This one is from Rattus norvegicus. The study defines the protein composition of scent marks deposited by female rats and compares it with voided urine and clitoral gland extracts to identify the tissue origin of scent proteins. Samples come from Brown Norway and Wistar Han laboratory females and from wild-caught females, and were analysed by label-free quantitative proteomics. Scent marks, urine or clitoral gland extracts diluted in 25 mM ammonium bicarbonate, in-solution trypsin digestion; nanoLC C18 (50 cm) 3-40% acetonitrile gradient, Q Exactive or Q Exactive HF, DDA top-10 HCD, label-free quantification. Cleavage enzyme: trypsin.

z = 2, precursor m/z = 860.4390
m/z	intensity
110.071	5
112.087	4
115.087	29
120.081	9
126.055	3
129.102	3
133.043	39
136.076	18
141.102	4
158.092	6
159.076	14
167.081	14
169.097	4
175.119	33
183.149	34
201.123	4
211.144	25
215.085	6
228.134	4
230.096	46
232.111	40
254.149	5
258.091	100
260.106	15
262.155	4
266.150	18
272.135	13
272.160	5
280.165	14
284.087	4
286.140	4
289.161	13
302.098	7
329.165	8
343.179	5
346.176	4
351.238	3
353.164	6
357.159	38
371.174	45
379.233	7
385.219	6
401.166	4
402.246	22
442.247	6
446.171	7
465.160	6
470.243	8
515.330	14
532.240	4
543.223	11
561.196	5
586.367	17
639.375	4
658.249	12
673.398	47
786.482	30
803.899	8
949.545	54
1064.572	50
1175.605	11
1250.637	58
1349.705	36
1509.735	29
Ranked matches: {"LPC(cam)VE(cam)DYLSAILNR": "90%"}
PTMs: carbamidomethylation on C3 and carbamidomethylation on E5; Elemental formula: C75H122N20O24S; Monoisotopic mass: 1718.8662 Da; Precursor mass error: -1.6 ppm; Matched intensity: 86%; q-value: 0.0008; Source protein: Albumin (Alb, P02770); Species: Rattus norvegicus; Residues whose order the peaks leave open: none
What each peak is: 258.091 int. PC(cam) | 1250.637 y10 | 949.545 y8 | 1064.572 y9 | 673.398 y6 | 230.096 int. PC(cam)-CO | 371.174 b3 | 232.111 int. C(cam)V-CO | 133.043 imm. C(cam) | 357.159 int. PC(cam)V | 1349.705 y11 | 183.149 a2 | 175.119 y1 | 786.482 y7 | 1509.735 y12 | 211.144 b2 | 402.246 y3 | 136.076 imm. Y | 586.367 y5 | 260.106 int. C(cam)V | 159.076 int. SA | 515.330 y4 | 289.161 y2 | 272.135 y2-NH3 | 658.249 int. PC(cam)VE(cam)D | 543.223 int. PC(cam)VE(cam) | 803.899 y13 2+ | 470.243 b4 | 302.098 int. E(cam)D | 446.171 int. C(cam)VE(cam) | 158.092 y1-NH3 | 465.160 int. E(cam)DY | 353.164 b3-H2O | 442.247 a4 | 385.219 y3-NH3 | 272.160 int. LSA | 343.179 a3 | 561.196 int. C(cam)VE(cam)D | 254.149 int. LSA-H2O | 286.140 int. VE(cam) | 112.087 imm. R-NH3 | 201.123 int. LS | 228.134 int. LN | 401.166 int. VE(cam)D | 284.087 int. E(cam)D-H2O